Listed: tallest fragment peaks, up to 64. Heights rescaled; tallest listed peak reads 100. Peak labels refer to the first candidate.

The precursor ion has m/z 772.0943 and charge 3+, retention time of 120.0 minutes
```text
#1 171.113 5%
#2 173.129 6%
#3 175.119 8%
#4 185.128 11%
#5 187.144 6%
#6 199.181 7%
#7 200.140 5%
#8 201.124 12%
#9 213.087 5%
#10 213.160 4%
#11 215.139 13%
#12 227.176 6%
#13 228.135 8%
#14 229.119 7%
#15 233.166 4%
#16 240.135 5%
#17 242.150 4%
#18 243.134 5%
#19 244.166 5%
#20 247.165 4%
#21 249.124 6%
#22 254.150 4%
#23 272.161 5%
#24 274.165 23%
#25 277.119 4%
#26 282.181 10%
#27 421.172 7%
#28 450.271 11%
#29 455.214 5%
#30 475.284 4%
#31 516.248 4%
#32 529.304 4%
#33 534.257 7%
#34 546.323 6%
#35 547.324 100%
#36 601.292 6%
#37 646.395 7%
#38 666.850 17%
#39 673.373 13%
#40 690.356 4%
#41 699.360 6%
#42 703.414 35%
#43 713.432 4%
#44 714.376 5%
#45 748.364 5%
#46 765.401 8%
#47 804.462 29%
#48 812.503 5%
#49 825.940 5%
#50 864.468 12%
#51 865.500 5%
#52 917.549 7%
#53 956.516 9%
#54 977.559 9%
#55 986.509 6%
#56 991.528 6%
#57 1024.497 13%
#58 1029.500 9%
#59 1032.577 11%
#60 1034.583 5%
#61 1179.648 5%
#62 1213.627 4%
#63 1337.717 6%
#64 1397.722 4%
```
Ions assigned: int LG at 171.113 | b2 at 185.128 | int LT-28 at 187.144 | int DL-28 at 201.124 | int VL at 213.160 | int LT at 215.139 | int DL at 229.119 | int TF at 249.124 | int GVP at 254.150 | int LGT at 272.161 | y5^2 at 274.165 | y2 at 282.181 | int GTFD at 421.172 | y4 at 450.271 | y5 at 547.324 | y6 at 646.395 | b13-18^2 at 690.356 | b13^2 at 699.360 | y7 at 703.414 | b7-17 at 748.364 | b7 at 765.401 | y8 at 804.462 | b16-18^2 at 825.940 | b8 at 864.468 | y9 at 917.549 | b9 at 977.559 | y10 at 1032.577 | b10 at 1034.583 | y11 at 1179.648 | y13 at 1337.717 | b13 at 1397.722
ID: ALTK(+8)DNNVLGTFDLTGVPPAPR(+10) [0.99]
Modifications: a heavy SILAC label on K4 and a heavy SILAC label on R22; Formula: C90[13C]12H166N22[15N]6O32; Precursor error: +7.0 ppm; Source protein: Heat shock protein 68 (Hsp68, O97125); Protein positions: 446-467; Observed mass: 2313.261 Da; Residues the ladder does not order: A1-L2, T3-N7, P19-A20, P21-R22

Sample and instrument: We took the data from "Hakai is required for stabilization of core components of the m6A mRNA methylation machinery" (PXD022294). The material is from Drosophila melanogaster. Experimental condition: strain: S2R+; material: cells; silac mix: Hakai knockdown (heavy) vs lacZ control knockdown (light), forward. Enzymatic digestion was performed using trypsin. The instrument was Q Exactive Plus, and the fragmentation method was HCD.